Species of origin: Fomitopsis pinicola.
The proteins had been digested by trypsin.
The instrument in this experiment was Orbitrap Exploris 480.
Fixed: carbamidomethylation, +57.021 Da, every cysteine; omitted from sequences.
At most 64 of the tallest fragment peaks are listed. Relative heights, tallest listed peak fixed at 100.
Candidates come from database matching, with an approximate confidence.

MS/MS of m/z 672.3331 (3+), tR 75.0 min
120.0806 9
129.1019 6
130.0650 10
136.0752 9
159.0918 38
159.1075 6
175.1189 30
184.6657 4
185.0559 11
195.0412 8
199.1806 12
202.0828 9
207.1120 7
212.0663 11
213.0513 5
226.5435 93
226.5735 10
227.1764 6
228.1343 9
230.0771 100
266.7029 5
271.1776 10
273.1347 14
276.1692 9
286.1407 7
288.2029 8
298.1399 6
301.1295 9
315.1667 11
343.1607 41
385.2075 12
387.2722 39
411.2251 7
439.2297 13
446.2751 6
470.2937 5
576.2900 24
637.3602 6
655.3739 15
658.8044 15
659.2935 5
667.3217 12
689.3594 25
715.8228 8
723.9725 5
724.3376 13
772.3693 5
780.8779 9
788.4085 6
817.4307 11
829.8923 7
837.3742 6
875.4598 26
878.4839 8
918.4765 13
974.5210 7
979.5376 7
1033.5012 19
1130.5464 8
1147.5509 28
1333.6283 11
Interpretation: NSPLADEAGWVSVDQGTLR - fairly confident
Calculated monoisotopic mass: 2013.9756 Da; Backbone bonds with an ion: 7 of 18; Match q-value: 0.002; Measured neutral mass: 2013.977 Da; Stretches of unproven order: N1-S2, P3-W10, S12-V13, D14-Q15, G16-T17
Explained peaks: 175.1189 (y1), 288.2029 (y2), 446.2751 (y4), 689.3594 (y6), 875.4598 (y8), 974.5210 (y9), 202.0828 (b2), 271.1776 (y2-NH3), 185.0559 (b2-NH3), 837.3742 (b9-H2O), 159.0918 (imm W)
Probably mixed in: DNLILNWNDTQLHYTR, charge 3, m/z 672.67; its peaks: 230.0771 (b2), 276.1692 (y2), 343.1607 (b3), 439.2297 (y3), 576.2900 (y4), 817.4307 (y6), 918.4765 (y7), 1033.5012 (y8), 1147.5509 (y9), 1333.6283 (y10)